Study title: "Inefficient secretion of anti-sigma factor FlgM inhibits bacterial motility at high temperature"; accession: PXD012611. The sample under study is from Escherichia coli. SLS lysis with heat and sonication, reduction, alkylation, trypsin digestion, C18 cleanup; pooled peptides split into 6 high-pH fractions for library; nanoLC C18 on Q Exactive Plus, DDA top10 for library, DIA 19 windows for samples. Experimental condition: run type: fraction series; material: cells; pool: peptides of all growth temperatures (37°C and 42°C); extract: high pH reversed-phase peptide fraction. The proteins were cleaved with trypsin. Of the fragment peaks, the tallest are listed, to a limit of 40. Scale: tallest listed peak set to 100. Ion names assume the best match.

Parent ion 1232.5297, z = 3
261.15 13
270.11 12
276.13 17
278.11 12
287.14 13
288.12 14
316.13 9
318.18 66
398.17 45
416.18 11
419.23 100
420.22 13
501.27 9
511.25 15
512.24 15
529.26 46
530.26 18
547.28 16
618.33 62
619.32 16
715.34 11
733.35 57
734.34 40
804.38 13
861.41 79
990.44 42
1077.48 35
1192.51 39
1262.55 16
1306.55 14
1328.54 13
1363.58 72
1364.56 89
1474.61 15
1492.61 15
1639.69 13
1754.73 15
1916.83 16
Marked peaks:
y2: 261.15
b3-18: 270.11
int. FQ: 276.13
int. YN: 278.11
int. QTG: 287.14
b3: 288.12
int. WE: 316.13
y3: 318.18
b4-18: 398.17
b4: 416.18
y4: 419.23
a5: 501.27
b5-18: 511.25
b5-17: 512.24
b5: 529.26
y5-17: 530.26
y5: 547.28
y6: 618.33
y7-18: 715.34
y7: 733.35
y8: 804.38
y9: 861.41
y10: 990.44
y11: 1077.48
y12: 1192.51
b12-17: 1262.55
y13: 1306.55
y14: 1363.58
y15-17: 1474.61
y32(2+): 1754.73
Best candidate: GETQINSDLTGYGQWEYNFQGNN[Deamidated]SEGADAQTGNK at M+1
Match probability: 25%
Other candidates: GETQIN[Deamidated]SDLTGYGQWEYNFQGNN[Deamidated]SEGADAQTGNK, 20%; GETQINSDLTGYGQWEYNFQGN[Deamidated]N[Deamidated]SEGADAQTGNK, 15%; GETQINSDLTGYGQWEYNFQ[Deamidated]GNN[Deamidated]SEGADAQTGNK, 15%